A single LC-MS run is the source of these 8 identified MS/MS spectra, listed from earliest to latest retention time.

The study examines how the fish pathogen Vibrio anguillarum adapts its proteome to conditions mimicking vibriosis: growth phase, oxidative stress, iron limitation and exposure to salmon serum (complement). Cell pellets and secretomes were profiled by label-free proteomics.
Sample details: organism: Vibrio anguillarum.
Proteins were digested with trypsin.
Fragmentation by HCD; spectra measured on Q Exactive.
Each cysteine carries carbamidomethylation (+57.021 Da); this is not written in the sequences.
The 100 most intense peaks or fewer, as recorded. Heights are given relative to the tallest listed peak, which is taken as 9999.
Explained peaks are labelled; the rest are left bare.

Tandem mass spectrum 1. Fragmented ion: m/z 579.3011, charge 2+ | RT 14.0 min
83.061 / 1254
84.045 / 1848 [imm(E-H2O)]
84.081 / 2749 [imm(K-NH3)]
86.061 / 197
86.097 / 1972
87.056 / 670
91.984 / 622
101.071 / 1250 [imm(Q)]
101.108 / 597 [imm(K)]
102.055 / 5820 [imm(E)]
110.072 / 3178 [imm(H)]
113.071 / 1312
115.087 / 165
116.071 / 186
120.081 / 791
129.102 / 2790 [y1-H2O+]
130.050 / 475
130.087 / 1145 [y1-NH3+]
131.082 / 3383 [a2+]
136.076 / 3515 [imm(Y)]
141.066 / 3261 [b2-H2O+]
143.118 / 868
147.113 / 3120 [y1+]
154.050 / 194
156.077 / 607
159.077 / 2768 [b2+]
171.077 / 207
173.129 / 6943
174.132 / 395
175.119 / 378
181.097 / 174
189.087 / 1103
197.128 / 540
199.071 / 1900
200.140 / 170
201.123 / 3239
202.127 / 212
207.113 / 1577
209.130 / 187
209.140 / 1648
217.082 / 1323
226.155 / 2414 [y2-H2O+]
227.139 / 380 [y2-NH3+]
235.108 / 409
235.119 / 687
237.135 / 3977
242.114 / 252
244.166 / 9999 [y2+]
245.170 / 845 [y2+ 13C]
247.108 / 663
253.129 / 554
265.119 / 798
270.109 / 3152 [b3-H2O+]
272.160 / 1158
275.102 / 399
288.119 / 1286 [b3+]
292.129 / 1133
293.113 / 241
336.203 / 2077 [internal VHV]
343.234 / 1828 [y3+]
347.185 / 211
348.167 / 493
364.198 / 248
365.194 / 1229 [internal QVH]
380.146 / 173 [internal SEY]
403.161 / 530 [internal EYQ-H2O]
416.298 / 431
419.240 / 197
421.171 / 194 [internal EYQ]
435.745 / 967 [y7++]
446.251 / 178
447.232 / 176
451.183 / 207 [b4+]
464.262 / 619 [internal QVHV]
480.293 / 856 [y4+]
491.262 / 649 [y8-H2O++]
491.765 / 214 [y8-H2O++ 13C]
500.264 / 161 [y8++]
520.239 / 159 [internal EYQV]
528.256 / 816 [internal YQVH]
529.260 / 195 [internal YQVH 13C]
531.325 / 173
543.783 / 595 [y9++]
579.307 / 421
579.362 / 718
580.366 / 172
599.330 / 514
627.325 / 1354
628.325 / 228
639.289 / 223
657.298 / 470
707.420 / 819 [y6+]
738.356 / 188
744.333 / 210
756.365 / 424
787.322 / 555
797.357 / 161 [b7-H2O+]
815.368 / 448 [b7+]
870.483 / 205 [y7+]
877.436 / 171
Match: ASEYQVHVPK
Estimated confidence: secure
Elemental formula: C52H80N14O16 | Theoretical neutral mass: 1156.5877 Da | Residues the ladder does not order: Q5-V6

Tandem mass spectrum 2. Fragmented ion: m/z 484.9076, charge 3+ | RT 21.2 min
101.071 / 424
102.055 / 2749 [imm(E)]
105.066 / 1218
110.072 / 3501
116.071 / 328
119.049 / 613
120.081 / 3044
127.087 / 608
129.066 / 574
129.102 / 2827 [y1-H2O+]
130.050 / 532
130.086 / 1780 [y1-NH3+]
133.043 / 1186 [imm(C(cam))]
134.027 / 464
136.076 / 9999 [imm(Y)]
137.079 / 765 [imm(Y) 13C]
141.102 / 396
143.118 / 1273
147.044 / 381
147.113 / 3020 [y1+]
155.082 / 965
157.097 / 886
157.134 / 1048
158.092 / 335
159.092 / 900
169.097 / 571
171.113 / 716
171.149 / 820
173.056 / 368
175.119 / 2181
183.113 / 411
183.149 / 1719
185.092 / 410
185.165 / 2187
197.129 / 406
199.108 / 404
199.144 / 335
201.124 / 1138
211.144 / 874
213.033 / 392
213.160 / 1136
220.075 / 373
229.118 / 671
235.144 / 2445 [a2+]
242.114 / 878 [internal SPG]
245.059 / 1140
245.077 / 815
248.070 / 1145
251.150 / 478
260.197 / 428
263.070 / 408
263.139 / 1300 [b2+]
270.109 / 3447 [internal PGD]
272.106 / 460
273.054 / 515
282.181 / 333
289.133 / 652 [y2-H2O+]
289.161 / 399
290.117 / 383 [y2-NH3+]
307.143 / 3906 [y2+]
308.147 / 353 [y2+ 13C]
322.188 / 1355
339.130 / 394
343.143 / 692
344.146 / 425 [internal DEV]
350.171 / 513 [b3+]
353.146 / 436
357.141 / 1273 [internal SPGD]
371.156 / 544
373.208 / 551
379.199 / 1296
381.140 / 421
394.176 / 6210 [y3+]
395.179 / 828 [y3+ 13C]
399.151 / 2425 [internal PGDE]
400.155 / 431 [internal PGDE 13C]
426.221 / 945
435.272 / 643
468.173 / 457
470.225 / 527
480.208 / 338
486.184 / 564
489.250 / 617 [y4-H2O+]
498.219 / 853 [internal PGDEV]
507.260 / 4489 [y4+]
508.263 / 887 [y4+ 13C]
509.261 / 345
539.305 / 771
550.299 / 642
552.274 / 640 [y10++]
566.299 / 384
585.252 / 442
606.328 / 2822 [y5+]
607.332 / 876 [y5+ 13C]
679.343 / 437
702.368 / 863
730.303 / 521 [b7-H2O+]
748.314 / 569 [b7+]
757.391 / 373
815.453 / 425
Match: VYSPGDEVVLSCK
Estimated confidence: secure
Elemental formula: C63H101N15O22S | Theoretical neutral mass: 1451.6966 Da | Residues the ladder does not order: V1-Y2, P4-E7

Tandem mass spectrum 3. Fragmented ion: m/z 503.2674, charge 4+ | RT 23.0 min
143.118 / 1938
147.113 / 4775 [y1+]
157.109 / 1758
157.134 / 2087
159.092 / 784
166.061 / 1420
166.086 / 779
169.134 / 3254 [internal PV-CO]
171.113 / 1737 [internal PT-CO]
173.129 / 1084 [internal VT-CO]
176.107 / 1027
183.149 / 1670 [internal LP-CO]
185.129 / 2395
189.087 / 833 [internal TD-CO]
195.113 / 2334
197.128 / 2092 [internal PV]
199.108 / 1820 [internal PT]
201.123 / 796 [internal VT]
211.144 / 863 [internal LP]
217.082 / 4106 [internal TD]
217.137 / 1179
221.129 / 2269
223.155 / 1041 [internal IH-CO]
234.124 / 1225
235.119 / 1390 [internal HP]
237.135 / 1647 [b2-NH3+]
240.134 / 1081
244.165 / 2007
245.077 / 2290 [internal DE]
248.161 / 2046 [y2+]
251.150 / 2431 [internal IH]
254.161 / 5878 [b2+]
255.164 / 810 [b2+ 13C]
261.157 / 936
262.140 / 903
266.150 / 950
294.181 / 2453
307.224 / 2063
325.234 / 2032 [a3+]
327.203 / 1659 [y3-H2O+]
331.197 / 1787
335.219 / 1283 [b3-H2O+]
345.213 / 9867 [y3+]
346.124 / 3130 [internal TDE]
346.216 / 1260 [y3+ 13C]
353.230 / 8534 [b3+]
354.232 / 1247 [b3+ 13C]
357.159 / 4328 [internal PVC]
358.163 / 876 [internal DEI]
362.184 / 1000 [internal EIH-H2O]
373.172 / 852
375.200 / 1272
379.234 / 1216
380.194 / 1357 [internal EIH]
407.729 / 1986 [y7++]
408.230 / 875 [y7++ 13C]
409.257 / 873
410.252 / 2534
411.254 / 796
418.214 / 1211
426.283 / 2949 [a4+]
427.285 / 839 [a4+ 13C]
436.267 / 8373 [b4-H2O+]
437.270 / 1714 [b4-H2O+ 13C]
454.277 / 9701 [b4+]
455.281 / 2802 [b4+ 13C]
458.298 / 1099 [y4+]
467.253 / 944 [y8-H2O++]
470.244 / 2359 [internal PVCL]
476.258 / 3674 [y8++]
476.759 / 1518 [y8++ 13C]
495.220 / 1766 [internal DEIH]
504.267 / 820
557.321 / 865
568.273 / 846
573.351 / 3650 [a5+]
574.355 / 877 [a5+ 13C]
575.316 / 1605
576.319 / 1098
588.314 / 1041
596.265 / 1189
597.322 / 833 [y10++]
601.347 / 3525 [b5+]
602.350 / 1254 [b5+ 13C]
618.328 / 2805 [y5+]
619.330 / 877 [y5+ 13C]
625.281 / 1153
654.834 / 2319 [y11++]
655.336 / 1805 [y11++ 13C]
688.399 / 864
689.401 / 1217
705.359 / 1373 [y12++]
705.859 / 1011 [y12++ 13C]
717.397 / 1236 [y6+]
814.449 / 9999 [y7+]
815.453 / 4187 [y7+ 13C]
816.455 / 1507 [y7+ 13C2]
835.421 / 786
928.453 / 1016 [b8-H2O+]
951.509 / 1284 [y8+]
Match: RPVTFTDEIHPVCLPTK
Estimated confidence: secure
Elemental formula: C90H144N24O26S | Theoretical neutral mass: 2009.0404 Da | Residues the ladder does not order: R1-P2, E8-I9

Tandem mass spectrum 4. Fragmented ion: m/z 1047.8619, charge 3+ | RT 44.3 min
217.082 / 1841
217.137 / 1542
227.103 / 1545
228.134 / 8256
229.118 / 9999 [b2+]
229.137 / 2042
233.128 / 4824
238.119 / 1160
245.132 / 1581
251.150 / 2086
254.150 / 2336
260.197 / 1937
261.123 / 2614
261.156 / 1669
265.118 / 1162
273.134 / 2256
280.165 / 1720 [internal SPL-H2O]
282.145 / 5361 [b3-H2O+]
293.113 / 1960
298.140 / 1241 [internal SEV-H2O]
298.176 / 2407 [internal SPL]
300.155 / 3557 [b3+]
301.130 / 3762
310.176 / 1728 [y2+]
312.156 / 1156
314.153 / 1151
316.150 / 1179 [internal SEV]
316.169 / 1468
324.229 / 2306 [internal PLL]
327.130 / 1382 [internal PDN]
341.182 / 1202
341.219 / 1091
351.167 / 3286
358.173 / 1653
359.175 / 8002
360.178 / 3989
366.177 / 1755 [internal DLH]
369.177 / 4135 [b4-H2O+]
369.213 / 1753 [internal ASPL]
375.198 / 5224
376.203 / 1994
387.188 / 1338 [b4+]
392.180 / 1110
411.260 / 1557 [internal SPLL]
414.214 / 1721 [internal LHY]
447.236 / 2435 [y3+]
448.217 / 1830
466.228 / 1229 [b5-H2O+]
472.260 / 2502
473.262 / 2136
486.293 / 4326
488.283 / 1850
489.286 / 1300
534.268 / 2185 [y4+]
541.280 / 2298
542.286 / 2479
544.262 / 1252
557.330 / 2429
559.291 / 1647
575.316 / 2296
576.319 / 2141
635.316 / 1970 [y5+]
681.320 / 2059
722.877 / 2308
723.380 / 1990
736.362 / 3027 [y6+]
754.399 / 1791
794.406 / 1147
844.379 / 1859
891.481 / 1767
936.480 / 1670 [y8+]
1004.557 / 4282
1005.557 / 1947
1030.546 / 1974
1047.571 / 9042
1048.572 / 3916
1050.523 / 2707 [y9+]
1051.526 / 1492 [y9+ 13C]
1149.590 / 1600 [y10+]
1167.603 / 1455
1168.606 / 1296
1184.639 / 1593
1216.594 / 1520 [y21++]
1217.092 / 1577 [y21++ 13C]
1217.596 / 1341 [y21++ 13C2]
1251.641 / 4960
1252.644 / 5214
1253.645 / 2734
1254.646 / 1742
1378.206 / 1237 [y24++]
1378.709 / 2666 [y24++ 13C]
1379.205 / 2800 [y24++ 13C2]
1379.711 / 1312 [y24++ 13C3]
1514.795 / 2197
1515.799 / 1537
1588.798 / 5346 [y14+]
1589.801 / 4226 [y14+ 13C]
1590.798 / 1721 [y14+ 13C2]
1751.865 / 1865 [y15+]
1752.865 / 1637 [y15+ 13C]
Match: EVASPLLSEVDLHYPDNLVNSLTTSHYK
Estimated confidence: secure
Elemental formula: C140H217N35O47 | Theoretical neutral mass: 3140.5666 Da | Residues the ladder does not order: E1-V2, P5-L7, S8-H13, P15-L18, S21-L22, Y27-K28

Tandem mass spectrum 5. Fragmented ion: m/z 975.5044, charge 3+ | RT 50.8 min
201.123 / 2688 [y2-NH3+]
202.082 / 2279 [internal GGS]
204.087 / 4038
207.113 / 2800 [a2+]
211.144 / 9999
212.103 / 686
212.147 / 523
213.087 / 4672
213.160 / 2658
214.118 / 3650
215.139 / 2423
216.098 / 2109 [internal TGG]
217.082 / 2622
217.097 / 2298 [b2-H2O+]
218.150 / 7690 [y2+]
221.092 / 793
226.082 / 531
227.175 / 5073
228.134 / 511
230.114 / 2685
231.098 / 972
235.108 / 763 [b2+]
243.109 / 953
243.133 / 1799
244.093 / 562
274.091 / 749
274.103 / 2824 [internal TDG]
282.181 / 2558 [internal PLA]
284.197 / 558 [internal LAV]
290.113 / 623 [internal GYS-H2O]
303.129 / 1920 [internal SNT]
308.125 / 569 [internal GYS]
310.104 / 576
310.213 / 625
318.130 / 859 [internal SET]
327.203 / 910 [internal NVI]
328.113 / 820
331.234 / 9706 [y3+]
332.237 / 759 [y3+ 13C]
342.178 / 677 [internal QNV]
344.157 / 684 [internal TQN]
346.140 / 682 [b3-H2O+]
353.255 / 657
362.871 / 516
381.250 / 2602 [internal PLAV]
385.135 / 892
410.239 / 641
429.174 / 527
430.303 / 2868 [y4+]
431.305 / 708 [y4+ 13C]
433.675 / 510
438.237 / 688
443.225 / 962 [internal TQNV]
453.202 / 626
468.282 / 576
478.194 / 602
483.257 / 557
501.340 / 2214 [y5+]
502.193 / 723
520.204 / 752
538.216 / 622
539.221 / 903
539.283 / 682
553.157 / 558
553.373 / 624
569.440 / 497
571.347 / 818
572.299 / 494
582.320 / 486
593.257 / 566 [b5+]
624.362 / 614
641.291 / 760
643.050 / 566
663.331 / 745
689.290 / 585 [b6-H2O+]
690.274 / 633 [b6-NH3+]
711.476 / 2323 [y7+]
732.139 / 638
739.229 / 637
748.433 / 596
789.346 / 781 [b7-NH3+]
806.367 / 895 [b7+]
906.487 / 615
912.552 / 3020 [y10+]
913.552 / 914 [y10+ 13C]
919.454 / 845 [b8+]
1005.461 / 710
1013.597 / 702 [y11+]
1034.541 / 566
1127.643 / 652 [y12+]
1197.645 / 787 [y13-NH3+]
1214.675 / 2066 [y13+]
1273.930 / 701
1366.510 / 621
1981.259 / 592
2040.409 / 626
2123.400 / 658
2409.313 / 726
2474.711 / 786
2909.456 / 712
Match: FSETQNVILIETDGYSNTGGSPLAVLAK
Estimated confidence: probable
Elemental formula: C129H206N32O45 | Theoretical neutral mass: 2923.4815 Da | Residues the ladder does not order: F1-S2, E3-Q5, N6-V7, L9-Y15, G19-S21, P22-L23, A27-K28

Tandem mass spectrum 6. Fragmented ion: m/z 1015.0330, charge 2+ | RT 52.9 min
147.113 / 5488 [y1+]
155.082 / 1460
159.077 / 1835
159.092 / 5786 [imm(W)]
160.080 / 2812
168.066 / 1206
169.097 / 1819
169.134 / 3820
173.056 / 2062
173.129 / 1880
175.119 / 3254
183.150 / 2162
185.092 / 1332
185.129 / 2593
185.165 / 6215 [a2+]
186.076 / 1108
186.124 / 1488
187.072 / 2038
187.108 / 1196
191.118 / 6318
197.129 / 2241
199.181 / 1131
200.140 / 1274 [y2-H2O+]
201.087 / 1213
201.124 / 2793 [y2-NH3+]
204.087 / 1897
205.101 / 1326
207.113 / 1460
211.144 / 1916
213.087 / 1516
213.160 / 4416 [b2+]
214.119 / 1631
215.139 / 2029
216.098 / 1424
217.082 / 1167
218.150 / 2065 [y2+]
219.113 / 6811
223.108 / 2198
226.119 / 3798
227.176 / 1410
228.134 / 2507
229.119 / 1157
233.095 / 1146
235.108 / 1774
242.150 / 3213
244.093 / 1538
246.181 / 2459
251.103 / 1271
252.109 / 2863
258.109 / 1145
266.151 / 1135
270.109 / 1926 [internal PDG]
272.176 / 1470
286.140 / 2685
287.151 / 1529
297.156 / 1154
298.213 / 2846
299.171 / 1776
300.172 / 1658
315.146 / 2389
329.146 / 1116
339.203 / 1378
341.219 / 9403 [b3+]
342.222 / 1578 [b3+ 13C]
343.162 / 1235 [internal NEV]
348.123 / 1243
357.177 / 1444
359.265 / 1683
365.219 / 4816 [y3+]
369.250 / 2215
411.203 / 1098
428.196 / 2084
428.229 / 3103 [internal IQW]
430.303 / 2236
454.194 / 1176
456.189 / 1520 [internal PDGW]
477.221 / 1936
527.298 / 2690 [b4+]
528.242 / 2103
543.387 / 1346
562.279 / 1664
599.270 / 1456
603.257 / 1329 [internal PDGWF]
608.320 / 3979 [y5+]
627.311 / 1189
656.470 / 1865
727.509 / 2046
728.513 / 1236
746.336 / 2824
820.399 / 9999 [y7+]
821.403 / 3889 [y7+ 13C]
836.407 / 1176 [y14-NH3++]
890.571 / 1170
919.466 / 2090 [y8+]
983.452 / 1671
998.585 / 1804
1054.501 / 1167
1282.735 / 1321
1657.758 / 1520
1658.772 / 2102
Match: VIQWLQNEVVPDGWFAK
Estimated confidence: secure
Elemental formula: C97H141N23O25 | Theoretical neutral mass: 2028.0469 Da | Residues the ladder does not order: V1-I2, L5-V9, P11-D12, G13-W14

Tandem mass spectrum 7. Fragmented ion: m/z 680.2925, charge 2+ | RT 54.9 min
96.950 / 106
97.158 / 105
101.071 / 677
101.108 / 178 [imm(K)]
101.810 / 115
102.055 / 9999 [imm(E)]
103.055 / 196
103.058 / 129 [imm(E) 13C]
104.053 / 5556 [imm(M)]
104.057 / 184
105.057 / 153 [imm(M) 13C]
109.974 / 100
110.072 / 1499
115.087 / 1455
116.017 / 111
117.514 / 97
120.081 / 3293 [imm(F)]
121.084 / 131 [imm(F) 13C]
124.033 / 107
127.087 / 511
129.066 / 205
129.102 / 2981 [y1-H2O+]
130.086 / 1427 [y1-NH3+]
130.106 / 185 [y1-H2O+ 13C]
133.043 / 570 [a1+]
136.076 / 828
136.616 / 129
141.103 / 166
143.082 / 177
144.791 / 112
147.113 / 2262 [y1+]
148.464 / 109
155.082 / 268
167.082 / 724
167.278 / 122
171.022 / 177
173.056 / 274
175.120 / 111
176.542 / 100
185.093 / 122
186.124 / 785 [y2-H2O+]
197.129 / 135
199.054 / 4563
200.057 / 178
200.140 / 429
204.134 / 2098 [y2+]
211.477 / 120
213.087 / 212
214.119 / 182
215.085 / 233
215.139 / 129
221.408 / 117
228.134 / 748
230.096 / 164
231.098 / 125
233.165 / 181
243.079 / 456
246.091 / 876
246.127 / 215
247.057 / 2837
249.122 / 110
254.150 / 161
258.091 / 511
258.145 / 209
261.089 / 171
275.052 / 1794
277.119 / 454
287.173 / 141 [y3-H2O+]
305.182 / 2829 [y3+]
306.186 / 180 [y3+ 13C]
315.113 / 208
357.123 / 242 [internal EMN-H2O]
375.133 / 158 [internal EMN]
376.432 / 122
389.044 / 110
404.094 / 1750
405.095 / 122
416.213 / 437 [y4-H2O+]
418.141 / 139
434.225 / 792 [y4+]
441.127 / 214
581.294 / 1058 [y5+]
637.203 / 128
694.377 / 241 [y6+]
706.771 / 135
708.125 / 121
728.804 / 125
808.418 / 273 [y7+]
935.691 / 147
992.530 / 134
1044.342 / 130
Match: CMEMNLFETGK
Estimated confidence: secure
Elemental formula: C56H90N14O19S3 | Theoretical neutral mass: 1358.5669 Da | Residues the ladder does not order: C1-M4

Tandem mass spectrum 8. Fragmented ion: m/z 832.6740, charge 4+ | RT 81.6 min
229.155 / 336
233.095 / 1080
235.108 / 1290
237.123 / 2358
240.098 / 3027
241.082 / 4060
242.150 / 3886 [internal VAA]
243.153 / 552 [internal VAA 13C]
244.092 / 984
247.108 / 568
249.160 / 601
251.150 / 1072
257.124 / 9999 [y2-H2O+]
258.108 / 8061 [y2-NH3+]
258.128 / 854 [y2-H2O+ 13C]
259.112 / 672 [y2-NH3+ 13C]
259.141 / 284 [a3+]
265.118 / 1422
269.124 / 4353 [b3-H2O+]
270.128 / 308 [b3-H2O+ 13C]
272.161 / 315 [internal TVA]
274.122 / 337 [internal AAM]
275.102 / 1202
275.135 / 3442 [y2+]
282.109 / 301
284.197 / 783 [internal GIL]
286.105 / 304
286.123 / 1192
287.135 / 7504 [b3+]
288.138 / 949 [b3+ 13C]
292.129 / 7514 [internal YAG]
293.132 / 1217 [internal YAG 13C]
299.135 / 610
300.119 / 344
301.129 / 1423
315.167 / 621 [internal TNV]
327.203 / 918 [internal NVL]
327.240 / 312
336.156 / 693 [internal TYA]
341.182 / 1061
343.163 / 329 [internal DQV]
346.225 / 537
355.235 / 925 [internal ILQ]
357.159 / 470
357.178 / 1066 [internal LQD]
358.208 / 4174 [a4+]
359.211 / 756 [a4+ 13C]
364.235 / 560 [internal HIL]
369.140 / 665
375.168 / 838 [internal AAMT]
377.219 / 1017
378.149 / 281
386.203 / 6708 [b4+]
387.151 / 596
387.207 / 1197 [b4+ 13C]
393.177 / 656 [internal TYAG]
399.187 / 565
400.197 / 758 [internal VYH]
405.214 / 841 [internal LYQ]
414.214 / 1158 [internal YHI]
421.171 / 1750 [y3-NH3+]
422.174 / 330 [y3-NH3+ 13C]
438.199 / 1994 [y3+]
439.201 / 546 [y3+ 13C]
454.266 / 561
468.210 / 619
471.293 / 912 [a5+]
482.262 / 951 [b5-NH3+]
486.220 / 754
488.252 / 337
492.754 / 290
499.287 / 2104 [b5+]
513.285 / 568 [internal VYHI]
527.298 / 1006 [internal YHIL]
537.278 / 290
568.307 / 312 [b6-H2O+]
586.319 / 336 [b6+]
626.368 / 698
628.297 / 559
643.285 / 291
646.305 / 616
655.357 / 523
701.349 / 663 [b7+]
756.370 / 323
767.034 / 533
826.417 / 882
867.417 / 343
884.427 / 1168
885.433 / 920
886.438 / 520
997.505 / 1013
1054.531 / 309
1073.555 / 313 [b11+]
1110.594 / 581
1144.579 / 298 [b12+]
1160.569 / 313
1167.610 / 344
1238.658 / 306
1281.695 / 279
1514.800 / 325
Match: ATNVLSDTTVAAMTYAGILQDQVYHILYQQ
Estimated confidence: probable
Elemental formula: C148H231N37O48S | Theoretical neutral mass: 3326.6493 Da | Residues the ladder does not order: A1-N3, T8-A11, M13-L27